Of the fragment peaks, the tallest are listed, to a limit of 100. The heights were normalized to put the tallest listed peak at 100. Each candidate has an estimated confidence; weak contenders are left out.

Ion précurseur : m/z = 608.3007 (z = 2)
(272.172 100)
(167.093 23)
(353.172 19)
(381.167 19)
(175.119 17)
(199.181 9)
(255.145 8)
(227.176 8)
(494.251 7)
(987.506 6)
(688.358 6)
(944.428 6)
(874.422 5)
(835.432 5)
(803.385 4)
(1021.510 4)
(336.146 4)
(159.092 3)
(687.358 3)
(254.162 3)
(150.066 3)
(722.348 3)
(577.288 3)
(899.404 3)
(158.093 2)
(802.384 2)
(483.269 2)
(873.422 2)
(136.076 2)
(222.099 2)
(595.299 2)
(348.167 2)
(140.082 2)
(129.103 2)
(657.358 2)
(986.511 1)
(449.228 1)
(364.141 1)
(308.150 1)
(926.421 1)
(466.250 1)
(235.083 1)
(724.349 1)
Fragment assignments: 175.12 = y1 +R; 272.17 = y2 +P; 722.35 = y6; 835.43 = y7 +I; 1021.51 = y8 +W; 381.17 = b2 +(cam)-HW; 494.25 = b3 +I; 595.30 = b4 +T; 944.43 = b7 +FSD; 158.09 = y1-NH3; 254.16 = y2-H2O; 255.15 = y2-NH3; 577.29 = b4-H2O; 926.42 = b7-H2O; 167.09 = a1; 353.17 = a2; 159.09 = imm. W
Rank 1: (cam)-HWITFSDPR
Estimated confidence: 0.60
Other candidates: H(cam)WITFSDPR, 0.30
These differ only in where the modification sits.
Source protein: Lactase-like protein (LCTL, Q6UWM7)

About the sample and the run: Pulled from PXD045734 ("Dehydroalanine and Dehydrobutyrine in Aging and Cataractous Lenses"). The specimen is from Homo sapiens. Sample conditions: material: lens fiber cells; extract: urea-insoluble fraction. Proteolytic enzyme: trypsin. MS instrument: Q Exactive | fragmentation: HCD.